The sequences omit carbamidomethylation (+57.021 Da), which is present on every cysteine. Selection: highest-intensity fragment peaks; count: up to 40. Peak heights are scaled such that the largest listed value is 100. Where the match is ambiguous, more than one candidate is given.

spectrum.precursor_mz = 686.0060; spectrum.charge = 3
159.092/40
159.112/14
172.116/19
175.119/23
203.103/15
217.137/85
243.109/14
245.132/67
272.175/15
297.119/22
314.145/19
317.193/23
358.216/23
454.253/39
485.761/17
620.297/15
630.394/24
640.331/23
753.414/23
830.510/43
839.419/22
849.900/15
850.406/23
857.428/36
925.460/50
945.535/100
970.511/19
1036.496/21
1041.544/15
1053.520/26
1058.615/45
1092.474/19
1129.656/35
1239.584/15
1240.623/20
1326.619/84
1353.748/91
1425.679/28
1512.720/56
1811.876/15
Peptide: MLLWSVSGEQGDLWHAAR (prob. 0.99)
Molecular formula: C92H138N26O26S
Mass error: -1.7 ppm
Explained intensity: 54%
Bonds covered: 13 of 17
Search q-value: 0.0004
Precursor neutral mass: 2054.996 Da
Peak identities: {"217.137": "a2", "1326.619": "y12", "245.132": "b2", "1512.720": "y14", "925.460": "y8", "159.092": "W immonium", "454.253": "y4", "1425.679": "y13", "1053.520": "y9", "640.331": "y5", "175.119": "y1", "753.414": "y6", "317.193": "y3", "358.216": "b3", "850.406": "y15²⁺ iso1", "1036.496": "y9-NH3", "849.900": "y15²⁺", "1811.876": "y16", "1239.584": "y11", "620.297": "y11²⁺"}

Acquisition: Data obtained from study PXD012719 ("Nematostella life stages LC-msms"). Derived from Nematostella vectensis. The enzyme used for digestion was trypsin. What were the spectra measured on? Q Exactive. The peak lists were processed by MaxQuant, which moves fragments of known charge to their 1+ m/z.